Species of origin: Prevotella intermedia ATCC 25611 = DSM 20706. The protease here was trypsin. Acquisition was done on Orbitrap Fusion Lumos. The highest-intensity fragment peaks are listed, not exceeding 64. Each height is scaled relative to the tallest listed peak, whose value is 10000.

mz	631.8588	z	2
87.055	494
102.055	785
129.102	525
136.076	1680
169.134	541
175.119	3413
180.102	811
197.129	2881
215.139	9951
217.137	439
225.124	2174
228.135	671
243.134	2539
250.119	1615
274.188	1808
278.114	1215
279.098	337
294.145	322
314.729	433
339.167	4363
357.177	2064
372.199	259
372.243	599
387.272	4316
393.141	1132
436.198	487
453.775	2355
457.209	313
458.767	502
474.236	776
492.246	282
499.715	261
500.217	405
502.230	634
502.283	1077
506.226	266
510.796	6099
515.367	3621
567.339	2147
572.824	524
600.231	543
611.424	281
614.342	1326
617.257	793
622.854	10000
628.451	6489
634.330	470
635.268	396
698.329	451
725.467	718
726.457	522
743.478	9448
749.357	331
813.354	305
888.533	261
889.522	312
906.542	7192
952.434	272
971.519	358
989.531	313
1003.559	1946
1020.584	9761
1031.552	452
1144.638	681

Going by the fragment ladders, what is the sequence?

A precursor at m/z 631.8588 with charge 2+ means a neutral mass of 1261.703 Da.

The y series is read from the C-terminus and starts from water plus a proton (19.018):
y1 175.119: +156.101 = R
y2 274.188: +99.069 = V
y3 387.272: +113.084 = L/I
y4 515.367: +128.095 = K
y5 628.451: +113.084 = L/I
y6 743.478: +115.027 = D
y7 906.542: +163.064 = Y
y8 1020.584: +114.042 = N
From the last y ion to the whole peptide (MH+): 242.13 = a gap that may be E + L/I, or K + N (this step gives no order)

Stepping through the b ions from the N-terminus, beginning from a proton (1.007):
b2 243.134: +242.127 = a gap that may be E + L/I, or K + N (this step gives no order)
b3 357.177: +114.043 = N
b5 635.268: +278.091 = a gap that may be D + Y, or F + M, or M + M(+15.99) (this step gives no order)
b? 989.531: +354.263 = a gap of unknown composition
Between the last b ion and the whole peptide (MH+ - H2O): 255.17 = a gap that may be R + V (this step gives no order)

Partial sequence: [242.127 Da]NYDLKLVR. Each L may be isoleucine.

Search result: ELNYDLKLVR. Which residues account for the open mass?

The gap of 242.127 is EL, calculated 242.127.
Total: 1261.703 Da calculated, 1261.703 Da from the precursor.

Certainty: 99%
Ion assignments: p-H2O++ at 622.854 | a2 at 215.139 | y8 at 1020.584 | y6 at 743.478 | y7 at 906.542 | y5 at 628.451 | y8++ at 510.796 | b3-H2O at 339.167 | y3 at 387.272 | y4 at 515.367 | y1 at 175.119 | b2 at 243.134 | y7++ at 453.775 | b2-H2O at 225.124 | y9++ at 567.339 | b3 at 357.177 | y8-NH3 at 1003.559 | y2 at 274.188 | Y immonium at 136.076 | int. NY-CO at 250.119 | int. NY at 278.114 | int. NYD at 393.141 | y8-NH3++ at 502.283 | b5-H2O at 617.257 | a1 at 102.055 | y6-H2O at 725.467 | int. LN at 228.135 | b4-H2O at 502.230 | y6++ at 372.243 | y6-NH3 at 726.457 | N immonium at 87.055 | y5++ at 314.729 | b5 at 635.268 | b8-H2O at 971.519 | int. YD at 279.098 | b8 at 989.531 | y7-NH3 at 889.522 | y5-NH3 at 611.424 | int. LNYD at 506.226 | y7-H2O at 888.533